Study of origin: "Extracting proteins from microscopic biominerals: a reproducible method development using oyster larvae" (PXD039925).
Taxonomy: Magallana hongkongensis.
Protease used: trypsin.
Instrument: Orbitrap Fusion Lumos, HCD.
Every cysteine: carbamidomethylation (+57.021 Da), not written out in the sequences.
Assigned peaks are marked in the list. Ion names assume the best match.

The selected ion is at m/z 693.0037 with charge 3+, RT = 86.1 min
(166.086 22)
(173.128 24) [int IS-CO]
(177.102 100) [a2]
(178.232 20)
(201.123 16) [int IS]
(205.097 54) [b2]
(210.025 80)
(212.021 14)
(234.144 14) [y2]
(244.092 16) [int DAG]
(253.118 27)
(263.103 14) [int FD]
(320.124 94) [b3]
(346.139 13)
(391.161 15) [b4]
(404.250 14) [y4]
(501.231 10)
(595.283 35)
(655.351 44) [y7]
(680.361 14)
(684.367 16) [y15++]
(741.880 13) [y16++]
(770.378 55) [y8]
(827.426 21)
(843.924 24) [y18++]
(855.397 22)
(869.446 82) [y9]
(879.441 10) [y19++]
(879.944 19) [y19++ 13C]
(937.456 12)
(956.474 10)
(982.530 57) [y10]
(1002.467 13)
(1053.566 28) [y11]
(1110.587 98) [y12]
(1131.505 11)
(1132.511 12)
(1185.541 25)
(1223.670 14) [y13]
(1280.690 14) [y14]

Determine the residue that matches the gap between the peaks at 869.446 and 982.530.
The distance between the peaks is 113.084, which fits the residue mass of leucine or isoleucine (L/I), 113.084.

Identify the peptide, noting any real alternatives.
GFDAGFDSGLGAIVDGGHGISK (confidence 0.99)

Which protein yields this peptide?
Uncharacterized protein (A0A8W8P2Z1, Magallana gigas), residues 459 to 480 (shared; other genes: 2).

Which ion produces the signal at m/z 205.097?
m/z 205.097, ion b2, the first 2 residues (GF), charge 1+.

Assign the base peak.
You are looking at a2 at m/z 177.102, which corresponds to the first 2 residues (GF), charge 1+, minus CO.

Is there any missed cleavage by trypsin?
None.